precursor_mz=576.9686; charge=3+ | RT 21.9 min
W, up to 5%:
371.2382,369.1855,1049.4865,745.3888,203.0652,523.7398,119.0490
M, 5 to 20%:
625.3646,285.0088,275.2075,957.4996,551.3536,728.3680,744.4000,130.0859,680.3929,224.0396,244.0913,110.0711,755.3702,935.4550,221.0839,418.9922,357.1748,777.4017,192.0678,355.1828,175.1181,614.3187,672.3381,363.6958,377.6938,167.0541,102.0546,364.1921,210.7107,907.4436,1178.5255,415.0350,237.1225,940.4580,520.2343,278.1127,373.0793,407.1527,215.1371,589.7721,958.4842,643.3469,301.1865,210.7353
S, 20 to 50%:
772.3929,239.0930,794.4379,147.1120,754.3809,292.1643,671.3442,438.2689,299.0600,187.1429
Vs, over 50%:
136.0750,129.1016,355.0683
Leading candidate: TLRENGTYNEIYKK
Estimated probability: 99%
Other candidates: none
PTMs: none
Molecular formula: C76H121N21O25
Calculated mass: 1727.8842 Da
Precursor mass error: -0.2 ppm
Intensity explained: 63%
Bonds covered: 11 of 13
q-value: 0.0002
Neutral mass: 1727.884 Da
Stretches of unproven order: T1-L2, E4-N5
Identified fragments: 102.0546 E immonium; 129.1016 y1-H2O; 130.0859 y1-NH3; 136.0750 Y immonium; 147.1120 y1; 187.1429 a2; 215.1371 b2; 244.0913 int EN; 275.2075 y2; 278.1127 int YN; 292.1643 int YK; 357.1748 int NEI; 371.2382 b3; 377.6938 b7-H2O²⁺; 407.1527 int YNE; 438.2689 y3; 520.2343 int YNEI; 551.3536 y4; 589.7721 b10²⁺; 614.3187 b5; 643.3469 a6; 671.3442 b6; 680.3929 y5; 744.4000 a7; 754.3809 b7-H2O; 755.3702 b7-NH3; 772.3929 b7; 777.4017 y6-NH3; 794.4379 y6; 935.4550 b8; 957.4996 y7; 1049.4865 b9; 1178.5255 b10

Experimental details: Proteins were proteolysed with trypsin. Run on Q Exactive HF.